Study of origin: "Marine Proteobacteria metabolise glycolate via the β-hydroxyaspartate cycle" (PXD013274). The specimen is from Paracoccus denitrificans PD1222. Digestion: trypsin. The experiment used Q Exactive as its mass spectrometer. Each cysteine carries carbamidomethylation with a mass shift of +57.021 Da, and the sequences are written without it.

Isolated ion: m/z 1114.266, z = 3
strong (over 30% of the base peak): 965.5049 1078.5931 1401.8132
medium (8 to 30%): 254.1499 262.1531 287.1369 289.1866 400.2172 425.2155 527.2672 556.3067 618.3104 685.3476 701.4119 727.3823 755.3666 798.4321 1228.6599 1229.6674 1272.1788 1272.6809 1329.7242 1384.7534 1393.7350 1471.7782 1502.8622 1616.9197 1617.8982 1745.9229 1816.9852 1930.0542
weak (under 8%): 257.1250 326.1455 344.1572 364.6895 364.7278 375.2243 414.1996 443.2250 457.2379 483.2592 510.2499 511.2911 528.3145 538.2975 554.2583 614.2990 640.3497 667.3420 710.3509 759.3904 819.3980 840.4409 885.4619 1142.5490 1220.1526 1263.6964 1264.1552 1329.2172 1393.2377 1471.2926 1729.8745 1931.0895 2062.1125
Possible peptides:
1. LSAQGVEISPANLMIAENTPLILPLHQDLDK | 99%
Modified residues: none; Calculated mass: 3339.7748 Da; Intensity explained: 73%; Protein match: Adenylosuccinate synthetase (purA, A1AZM1); Protein positions: 86-116; Protein's organism: Paracoccus denitrificans; Neutral mass: 3339.776 Da
Matched peaks: b3-H2O+ 254.1499 | internal-AQG 257.1250 | internal-SAQ 287.1369 | internal-SAQG 344.1572 | y3+ 375.2243 | b4+ 400.2172 | internal-QGVE 414.1996 | b5+ 457.2379 | y8++ 483.2592 | internal-PANLM 527.2672 | a6+ 528.3145 | b6-H2O+ 538.2975 | b6+ 556.3067 | y5+ 618.3104 | internal-PANLMI 640.3497 | b7-H2O+ 667.3420 | b7+ 685.3476 | y12++ 701.4119 | y6+ 755.3666 | b8+ 798.4321 | b9+ 885.4619 | y8+ 965.5049 | y9+ 1078.5931 | y22-NH3++ 1220.1526 | y22++ 1228.6599 | y23++ 1272.1788 | y23++ M+1 1272.6809 | y25-NH3++ 1384.7534 | y25++ 1393.2377 | b14-H2O+ 1393.7350 | y12+ 1401.8132 | y27++ 1471.2926 | y13+ 1502.8622 | y14+ 1616.9197 | y15+ 1745.9229 | y16+ 1816.9852 | y17+ 1930.0542